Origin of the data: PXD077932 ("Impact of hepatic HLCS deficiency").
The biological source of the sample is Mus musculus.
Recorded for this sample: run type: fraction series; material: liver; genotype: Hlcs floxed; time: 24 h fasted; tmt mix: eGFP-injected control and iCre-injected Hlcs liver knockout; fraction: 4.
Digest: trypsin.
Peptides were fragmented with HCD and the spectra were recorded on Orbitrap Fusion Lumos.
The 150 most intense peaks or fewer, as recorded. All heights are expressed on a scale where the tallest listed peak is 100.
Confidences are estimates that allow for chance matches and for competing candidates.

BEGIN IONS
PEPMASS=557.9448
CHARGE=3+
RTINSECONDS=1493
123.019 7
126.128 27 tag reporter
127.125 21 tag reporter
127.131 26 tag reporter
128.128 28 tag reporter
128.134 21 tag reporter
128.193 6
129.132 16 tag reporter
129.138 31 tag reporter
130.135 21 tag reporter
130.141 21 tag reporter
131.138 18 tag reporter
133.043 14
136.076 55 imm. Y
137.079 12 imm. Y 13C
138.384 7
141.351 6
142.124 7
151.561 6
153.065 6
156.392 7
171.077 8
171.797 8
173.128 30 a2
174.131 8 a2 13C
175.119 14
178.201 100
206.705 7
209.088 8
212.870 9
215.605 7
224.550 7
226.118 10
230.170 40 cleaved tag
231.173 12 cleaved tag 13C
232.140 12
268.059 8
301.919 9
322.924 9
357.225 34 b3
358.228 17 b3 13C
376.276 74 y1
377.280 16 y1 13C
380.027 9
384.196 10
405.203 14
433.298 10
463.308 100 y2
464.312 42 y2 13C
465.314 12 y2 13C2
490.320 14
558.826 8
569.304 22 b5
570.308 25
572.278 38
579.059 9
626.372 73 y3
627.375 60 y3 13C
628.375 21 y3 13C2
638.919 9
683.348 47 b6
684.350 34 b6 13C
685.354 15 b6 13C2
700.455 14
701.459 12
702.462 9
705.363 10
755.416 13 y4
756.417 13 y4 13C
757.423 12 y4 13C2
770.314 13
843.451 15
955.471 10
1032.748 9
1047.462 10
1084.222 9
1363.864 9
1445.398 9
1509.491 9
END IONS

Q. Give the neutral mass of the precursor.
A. 1670.813 Da, found by subtracting 1.00728 from the m/z and multiplying the difference by 3.

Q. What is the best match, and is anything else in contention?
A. SIRPDNM(ox)SEYSK(tmt), 99%